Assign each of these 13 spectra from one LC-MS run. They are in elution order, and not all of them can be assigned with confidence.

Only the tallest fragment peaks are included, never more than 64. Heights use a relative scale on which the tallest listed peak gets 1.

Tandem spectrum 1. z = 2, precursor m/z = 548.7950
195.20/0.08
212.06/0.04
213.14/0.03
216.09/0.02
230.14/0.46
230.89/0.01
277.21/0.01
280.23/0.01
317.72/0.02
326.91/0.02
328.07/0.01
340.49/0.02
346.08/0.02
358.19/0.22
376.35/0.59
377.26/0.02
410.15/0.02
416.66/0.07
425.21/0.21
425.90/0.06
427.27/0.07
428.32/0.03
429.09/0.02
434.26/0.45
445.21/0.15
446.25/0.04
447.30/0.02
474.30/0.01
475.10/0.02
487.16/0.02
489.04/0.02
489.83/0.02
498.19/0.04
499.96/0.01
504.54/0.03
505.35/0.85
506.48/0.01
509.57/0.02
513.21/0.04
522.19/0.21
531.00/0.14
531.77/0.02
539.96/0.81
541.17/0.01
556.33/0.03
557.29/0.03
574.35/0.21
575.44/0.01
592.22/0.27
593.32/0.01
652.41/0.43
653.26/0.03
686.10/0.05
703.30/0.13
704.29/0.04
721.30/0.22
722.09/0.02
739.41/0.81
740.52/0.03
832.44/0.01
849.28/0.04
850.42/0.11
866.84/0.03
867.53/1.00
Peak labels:
376.35 y1 +K[+229.1629]
505.35 y2 +E
652.41 y3 +F
739.41 y4 +S
867.53 y5 +Q
434.26 y5²⁺
498.19 y6²⁺ +Q
230.14 b2 +TQ
358.19 b3 +Q
445.21 b4 +S
592.22 b5 +F
721.30 b6 +E
850.42 y5-NH3
425.21 y5-H2O²⁺
212.06 b2-H2O
427.27 b4-H2O
574.35 b5-H2O
703.30 b6-H2O
539.96 parent-H2O²⁺
377.26 y1 isotope
446.25 b4 isotope
506.48 y2 isotope
575.44 b5-H2O isotope
593.32 b5 isotope
653.26 y3 isotope
740.52 y4 isotope
Best hit: TQQSFEK[+229.1629] 99%
Calculated monoisotopic mass: 1095.5763 Da; Bond coverage: 6 of 6; Residues whose order the peaks leave open: none

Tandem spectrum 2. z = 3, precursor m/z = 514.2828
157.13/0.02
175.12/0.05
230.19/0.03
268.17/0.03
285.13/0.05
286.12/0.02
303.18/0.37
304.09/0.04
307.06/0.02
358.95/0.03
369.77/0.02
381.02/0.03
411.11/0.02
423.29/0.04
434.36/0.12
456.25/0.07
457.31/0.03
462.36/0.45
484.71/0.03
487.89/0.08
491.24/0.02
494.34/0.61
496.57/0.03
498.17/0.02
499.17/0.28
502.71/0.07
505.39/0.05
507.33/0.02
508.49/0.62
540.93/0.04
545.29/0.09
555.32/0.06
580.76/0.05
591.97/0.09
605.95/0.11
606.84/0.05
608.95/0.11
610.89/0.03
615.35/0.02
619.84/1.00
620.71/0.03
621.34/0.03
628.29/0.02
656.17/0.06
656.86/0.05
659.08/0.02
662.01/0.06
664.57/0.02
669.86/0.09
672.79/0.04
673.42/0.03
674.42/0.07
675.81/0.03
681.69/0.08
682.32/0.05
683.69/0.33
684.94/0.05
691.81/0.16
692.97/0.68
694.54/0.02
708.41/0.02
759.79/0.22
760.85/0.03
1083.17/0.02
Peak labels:
175.12 y1 +R
303.18 y2 +Q
545.29 y4 +LE
591.97 y7²⁺ +K[+229.1629]EE[+21.9819]
423.29 b3²⁺ +[+229.1629]-EK[+229.1629]E
499.17 b4²⁺ +E[+21.9819]
555.32 b5²⁺ +L
619.84 b6²⁺ +E
683.69 b7²⁺ +Q
157.13 y1-H2O
285.13 y2-H2O
508.49 parent-H2O³⁺
Best hit: [+229.1629]-EK[+229.1629]EELEQR + a sodium ion in place of a proton (+21.982 Da) (site open) 90%

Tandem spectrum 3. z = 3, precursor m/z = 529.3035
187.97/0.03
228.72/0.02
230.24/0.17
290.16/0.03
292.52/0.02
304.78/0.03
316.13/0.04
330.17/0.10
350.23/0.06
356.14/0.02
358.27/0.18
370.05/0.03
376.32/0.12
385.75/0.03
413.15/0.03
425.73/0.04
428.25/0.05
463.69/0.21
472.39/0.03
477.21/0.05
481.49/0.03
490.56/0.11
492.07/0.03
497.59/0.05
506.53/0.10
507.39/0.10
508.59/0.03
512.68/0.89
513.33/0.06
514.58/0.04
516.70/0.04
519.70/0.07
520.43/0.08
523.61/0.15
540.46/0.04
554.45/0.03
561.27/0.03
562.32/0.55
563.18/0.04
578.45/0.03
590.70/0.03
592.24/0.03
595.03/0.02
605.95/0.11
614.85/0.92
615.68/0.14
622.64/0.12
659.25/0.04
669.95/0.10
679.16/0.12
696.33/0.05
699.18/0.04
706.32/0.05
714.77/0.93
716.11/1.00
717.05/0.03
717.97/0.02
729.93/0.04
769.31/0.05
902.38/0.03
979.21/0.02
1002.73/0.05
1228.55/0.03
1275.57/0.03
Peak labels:
376.32 y1 +K[+229.1629]
562.32 y3 +VS
385.75 y5²⁺ +AD[+21.9819]
614.85 y9²⁺
358.27 b1 +[+229.1629]-Q
554.45 b3 +PV
512.68 b7²⁺
330.17 a1
605.95 b9²⁺ or y9-H2O²⁺
523.61 parent-H2O³⁺
563.18 y3 isotope
Best hit: [+229.1629]-QPVYVADVSK[+229.1629] with a sodium ion in place of a proton (+21.982 Da); the site is not settled 90%
Source protein: NADH dehydrogenase [ubiquinone] 1 alpha subcomplex subunit 9, mitochondrial (Ndufa9, Q9DC69); Location: 238-247

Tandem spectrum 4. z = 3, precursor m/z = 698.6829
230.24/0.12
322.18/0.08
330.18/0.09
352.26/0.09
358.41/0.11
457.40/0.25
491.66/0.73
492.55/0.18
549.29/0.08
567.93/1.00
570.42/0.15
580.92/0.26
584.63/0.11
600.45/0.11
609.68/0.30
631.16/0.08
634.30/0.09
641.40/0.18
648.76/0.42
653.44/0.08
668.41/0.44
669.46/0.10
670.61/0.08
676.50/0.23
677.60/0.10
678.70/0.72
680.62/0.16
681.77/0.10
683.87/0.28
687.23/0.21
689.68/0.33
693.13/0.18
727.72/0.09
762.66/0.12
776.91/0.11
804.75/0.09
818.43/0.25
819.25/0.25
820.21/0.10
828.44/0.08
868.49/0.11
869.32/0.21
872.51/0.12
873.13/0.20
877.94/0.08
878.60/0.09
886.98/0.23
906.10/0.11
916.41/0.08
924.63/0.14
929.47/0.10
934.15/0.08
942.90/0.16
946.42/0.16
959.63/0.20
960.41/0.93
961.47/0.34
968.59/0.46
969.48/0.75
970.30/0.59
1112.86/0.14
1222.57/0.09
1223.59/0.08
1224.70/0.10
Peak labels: none made
Best hit: none found

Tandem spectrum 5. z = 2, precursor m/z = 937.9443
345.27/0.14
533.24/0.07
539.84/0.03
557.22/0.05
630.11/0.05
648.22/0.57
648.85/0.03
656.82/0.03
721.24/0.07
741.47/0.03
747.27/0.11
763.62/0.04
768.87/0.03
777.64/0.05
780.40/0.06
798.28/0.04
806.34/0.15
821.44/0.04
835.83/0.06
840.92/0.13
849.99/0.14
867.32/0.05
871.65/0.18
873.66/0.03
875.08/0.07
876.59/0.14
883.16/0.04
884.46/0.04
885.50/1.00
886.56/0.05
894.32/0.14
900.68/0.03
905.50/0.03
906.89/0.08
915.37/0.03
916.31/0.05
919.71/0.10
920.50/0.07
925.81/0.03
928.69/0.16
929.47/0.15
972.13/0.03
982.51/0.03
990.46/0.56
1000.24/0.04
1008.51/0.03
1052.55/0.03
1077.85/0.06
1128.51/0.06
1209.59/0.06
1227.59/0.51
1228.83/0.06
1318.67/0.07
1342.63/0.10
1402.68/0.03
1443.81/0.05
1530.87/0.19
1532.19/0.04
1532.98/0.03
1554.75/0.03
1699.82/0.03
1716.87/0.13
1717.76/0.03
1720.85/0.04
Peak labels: none made
Best hit: unassigned

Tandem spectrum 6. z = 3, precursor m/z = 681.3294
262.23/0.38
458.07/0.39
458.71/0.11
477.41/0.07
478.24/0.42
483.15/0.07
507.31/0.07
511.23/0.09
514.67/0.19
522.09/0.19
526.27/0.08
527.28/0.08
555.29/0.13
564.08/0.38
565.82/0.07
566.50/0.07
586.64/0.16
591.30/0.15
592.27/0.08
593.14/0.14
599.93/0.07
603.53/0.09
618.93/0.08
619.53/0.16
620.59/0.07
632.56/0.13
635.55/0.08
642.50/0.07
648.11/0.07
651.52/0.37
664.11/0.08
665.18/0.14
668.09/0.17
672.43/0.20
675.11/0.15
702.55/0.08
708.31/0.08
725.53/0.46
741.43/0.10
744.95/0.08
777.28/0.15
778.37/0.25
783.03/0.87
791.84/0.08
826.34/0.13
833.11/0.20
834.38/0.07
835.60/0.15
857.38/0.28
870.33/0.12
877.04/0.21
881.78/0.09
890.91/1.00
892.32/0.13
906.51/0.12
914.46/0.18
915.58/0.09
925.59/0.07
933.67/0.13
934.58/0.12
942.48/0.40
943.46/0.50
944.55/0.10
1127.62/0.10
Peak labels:
262.23 y2 +SR
478.24 y4 +SE
593.14 y5 +D
708.31 y6 +D
511.23 y9²⁺ +ALE
651.52 y11²⁺ +E[+21.9819]E
857.38 y15²⁺
555.29 b3 +[+229.1629]-VLL
741.43 b5 +GE
892.32 b6 +E[+21.9819]
603.53 b9²⁺ +EAL
668.09 b10²⁺ +E
725.53 b11²⁺ +D
783.03 b12²⁺ +D
826.34 b13²⁺ +S
890.91 b14²⁺ +E
791.84 y14-H2O²⁺
925.59 b15-H2O²⁺
Best hit: [+229.1629]-VLLGEEEALEDDSESR + a sodium ion in place of a proton (+21.982 Da) (site open) 90%

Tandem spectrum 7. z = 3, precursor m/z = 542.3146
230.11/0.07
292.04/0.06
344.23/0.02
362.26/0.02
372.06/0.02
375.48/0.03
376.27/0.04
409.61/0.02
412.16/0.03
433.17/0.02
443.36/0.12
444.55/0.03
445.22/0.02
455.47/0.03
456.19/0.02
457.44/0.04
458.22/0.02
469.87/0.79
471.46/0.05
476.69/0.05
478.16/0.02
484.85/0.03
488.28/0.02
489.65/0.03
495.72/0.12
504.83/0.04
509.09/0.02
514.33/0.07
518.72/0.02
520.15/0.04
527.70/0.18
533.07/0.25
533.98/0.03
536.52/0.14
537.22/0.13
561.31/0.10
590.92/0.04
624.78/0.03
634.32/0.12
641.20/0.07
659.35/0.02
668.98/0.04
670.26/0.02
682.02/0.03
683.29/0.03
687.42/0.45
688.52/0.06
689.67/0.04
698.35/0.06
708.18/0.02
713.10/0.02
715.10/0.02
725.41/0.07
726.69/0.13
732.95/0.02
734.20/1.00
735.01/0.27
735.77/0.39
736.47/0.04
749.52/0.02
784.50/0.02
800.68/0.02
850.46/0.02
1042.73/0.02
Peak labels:
376.27 y1 +K[+229.1629]
433.17 y2 +G
561.31 y3 +Q
469.87 y6²⁺ +ILE[+21.9819]
590.92 y8²⁺ +LE
344.23 b1 +[+229.1629]-N
445.22 b2 +T
687.42 b4 +LE
457.44 b6²⁺ +IL
533.07 b7²⁺ +E[+21.9819]
536.52 parent-H2O³⁺
688.52 b4 isotope
Best hit: [+229.1629]-NTLEILEQGK[+229.1629] with a sodium ion in place of a proton (+21.982 Da) (unlocalised) 90%
Source protein: Thiosulfate sulfurtransferase/rhodanese-like domain-containing protein 3 (Tstd3, Q9D0B5); Location: 63-72

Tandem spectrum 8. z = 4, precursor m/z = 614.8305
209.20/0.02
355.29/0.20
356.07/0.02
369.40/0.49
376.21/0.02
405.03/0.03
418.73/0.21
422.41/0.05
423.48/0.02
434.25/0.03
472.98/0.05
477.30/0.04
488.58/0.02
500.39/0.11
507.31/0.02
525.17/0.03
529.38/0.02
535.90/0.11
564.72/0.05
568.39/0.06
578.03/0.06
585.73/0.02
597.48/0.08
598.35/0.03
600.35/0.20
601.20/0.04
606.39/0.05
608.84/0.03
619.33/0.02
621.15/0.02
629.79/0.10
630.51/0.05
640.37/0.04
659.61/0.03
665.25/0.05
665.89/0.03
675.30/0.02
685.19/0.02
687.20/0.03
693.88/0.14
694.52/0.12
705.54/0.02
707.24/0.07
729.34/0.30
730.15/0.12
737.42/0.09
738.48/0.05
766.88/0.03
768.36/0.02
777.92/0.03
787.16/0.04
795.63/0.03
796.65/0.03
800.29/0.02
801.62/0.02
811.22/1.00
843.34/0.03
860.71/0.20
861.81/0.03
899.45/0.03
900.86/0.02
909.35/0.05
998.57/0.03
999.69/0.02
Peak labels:
376.21 y1 +K[+229.1629]
477.30 y2 +T
640.37 y3 +Y
629.79 y9²⁺
693.88 y11²⁺ +GA
729.34 y12²⁺ +A
811.22 y13²⁺ +Y
860.71 y14²⁺ +V
529.38 b2 +[+229.1629]-LW
600.35 b3 +A
737.42 b4 +H
369.40 b4²⁺
418.73 b5²⁺ +V
500.39 b6²⁺ +Y
535.90 b7²⁺ +A
601.20 b3 isotope
738.48 b4 isotope
Best hit: [+229.1629]-LWAHVYAGAPVSSPEYTK[+229.1629] plus a sodium ion in place of a proton (+21.982 Da), site not determined 90%

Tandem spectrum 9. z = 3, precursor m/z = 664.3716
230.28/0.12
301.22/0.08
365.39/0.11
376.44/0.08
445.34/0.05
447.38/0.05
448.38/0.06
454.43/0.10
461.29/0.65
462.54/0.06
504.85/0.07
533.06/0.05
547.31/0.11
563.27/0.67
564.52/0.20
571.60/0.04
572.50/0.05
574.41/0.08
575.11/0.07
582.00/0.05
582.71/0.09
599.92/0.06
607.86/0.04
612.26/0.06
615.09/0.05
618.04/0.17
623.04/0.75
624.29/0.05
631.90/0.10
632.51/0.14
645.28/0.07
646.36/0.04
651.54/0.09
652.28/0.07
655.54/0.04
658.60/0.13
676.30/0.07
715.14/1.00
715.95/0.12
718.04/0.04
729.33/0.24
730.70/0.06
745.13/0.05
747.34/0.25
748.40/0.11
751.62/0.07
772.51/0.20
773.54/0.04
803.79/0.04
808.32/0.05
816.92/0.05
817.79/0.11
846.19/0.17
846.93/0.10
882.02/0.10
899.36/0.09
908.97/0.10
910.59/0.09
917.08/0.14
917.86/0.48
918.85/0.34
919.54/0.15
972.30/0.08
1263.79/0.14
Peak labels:
376.44 y1 +K[+229.1629]
632.51 y3 +QQ
729.33 y4 +P
365.39 y4²⁺
899.36 y6 +AV
574.41 y8²⁺ +PE[+21.9819]
623.04 y9²⁺ +P
715.14 y11²⁺ +LA
772.51 y12²⁺ +D
846.19 y13²⁺ +F
301.22 b1 +[+229.1629]-A
448.38 b2 +F
563.27 b3 +D
676.30 b4 +L
747.34 b5 +A
582.71 b9²⁺
631.90 b10²⁺ +V
808.32 b13²⁺ +PQQ
748.40 b5 isotope
Best hit: [+229.1629]-AFDLAPPEAVPQQK[+229.1629] plus a sodium ion in place of a proton (+21.982 Da), site not determined 90%
Source protein: Phosphopentomutase (Pgm2, Q7TSV4); Location: 277-290

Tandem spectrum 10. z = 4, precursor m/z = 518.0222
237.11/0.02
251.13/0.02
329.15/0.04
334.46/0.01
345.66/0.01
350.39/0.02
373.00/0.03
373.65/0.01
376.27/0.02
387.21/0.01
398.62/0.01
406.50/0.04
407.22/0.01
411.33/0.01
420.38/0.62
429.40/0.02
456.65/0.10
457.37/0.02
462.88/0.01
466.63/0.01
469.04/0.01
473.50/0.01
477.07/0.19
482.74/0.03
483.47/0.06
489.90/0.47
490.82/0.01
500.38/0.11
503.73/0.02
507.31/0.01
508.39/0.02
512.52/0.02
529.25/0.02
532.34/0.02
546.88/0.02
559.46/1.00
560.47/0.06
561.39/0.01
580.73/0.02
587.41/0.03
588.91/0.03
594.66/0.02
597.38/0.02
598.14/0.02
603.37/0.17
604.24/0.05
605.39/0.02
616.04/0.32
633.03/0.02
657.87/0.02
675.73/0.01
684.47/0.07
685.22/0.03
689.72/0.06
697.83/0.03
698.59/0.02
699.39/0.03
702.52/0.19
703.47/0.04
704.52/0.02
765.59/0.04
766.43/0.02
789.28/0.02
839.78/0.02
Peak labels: none made
Best hit: not identified

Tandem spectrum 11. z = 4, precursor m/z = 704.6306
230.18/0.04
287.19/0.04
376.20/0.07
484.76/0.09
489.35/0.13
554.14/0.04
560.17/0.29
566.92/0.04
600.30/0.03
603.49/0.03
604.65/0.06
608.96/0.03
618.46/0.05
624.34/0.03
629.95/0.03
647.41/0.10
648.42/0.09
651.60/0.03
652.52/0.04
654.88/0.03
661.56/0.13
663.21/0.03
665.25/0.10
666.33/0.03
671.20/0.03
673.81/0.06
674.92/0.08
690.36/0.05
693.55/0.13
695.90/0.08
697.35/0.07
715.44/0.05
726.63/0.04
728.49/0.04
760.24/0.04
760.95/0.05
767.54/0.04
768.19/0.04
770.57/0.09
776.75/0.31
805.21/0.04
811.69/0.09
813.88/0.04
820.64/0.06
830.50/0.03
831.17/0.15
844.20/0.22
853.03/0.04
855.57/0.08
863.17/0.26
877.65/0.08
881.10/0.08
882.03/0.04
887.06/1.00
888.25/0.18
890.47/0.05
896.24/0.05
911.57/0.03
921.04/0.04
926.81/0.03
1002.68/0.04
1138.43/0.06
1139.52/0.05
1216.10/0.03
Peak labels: none made
Best hit: none found

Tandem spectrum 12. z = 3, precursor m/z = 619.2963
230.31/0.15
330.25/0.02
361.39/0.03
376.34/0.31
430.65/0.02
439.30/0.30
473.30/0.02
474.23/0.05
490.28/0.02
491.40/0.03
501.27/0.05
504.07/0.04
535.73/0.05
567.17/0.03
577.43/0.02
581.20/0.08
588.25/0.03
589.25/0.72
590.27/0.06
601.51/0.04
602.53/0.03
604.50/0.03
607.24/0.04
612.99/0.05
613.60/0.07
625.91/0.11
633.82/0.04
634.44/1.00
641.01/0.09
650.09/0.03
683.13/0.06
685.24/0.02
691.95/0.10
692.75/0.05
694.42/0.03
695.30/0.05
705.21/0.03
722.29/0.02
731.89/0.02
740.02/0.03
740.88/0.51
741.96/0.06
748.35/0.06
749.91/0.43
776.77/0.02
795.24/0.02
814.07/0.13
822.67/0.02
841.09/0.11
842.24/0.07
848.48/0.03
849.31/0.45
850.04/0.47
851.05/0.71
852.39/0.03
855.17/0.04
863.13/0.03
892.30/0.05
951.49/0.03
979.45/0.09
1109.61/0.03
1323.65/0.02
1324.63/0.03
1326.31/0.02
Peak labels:
376.34 y1 +K[+229.1629]
491.40 y2 +D
695.30 y4 +FG
577.43 y7²⁺ +FE[+21.9819]C[+57.0215]
634.44 y8²⁺ +N
691.95 y9²⁺ +D
748.35 y10²⁺ +L
589.25 b3 +[+229.1629]-MLD
501.27 b6²⁺ +NFE[+21.9819]
581.20 b7²⁺ +C[+57.0215]
740.88 b10²⁺ +FGD
473.30 y2-H2O
685.24 b4-H2O
590.27 b3 isotope
Best hit: [+229.1629]-MLDNFEC[+57.0215]FGDK[+229.1629] with a sodium ion in place of a proton (+21.982 Da) (unlocalised) 90%
Source protein: Condensin complex subunit 1 (Ncapd2, Q8K2Z4); Location: 1233-1243

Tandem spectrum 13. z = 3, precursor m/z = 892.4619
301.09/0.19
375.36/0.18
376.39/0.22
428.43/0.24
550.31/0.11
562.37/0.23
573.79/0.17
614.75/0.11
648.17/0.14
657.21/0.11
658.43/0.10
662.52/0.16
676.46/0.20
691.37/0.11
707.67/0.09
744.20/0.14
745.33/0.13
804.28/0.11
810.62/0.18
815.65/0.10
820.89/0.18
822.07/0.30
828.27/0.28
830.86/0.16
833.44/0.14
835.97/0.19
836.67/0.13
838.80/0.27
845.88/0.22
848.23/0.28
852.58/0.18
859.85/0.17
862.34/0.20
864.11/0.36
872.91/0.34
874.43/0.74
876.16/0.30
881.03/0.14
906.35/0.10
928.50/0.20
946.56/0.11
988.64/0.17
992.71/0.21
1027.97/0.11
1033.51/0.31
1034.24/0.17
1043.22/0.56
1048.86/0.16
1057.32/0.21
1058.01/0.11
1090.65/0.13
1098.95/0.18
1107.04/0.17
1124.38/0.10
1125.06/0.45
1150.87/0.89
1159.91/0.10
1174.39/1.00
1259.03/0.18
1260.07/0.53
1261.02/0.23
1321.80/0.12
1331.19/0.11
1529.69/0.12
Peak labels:
376.39 y1 +K[+229.1629]
562.37 y3 +AD
928.50 y6 +SQE[+21.9819]
1529.69 y12
822.07 y13²⁺ +I
1043.22 y19²⁺
1174.39 y21²⁺ +VY
428.43 b2 +[+229.1629]-VV
833.44 b7
1033.51 b9 +AE
874.43 b16²⁺
1058.01 b19²⁺ +SQE[+21.9819]
1150.87 b21²⁺ +AD
Best hit: [+229.1629]-VVYGGGAAEISC[+57.0215]ALAVSQEADK[+229.1629] + a sodium ion in place of a proton (+21.982 Da) (site open) 90%

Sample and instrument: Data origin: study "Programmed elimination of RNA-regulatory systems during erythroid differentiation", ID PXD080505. The study's record names Homo sapiens and Mus musculus. The study asks how the CTLH (GID) ubiquitin ligase complex, directed by YPEL5, eliminates RNA-regulatory proteins during late erythropoiesis. These runs are the 12 basic reversed-phase fractions of one TMT-multiplexed proteomics experiment on sorted blood reticulocytes, apparently comparing mice deficient in UBE2H or MAEA (CTLH pathway components) with controls. Sorted reticulocytes lysed in urea, reduced/alkylated, chloroform-methanol precipitated, Trypsin/LysC digested, TMT labeled, pooled, basic pH reversed-phase fractionated (12 fractions), nanoLC on Accucore C18, Orbitrap Lumos/Ascend with FAIMS in SPS-MS3 mode. The sample: material: sorted blood reticulocytes; method: TMT multiplexed, SPS-MS3 with FAIMS; fraction: BPRP fraction 06. The peptides come from proteins digested with trypsin. These are CID spectra. MS2 resolution: low (0.5 m/z tolerance).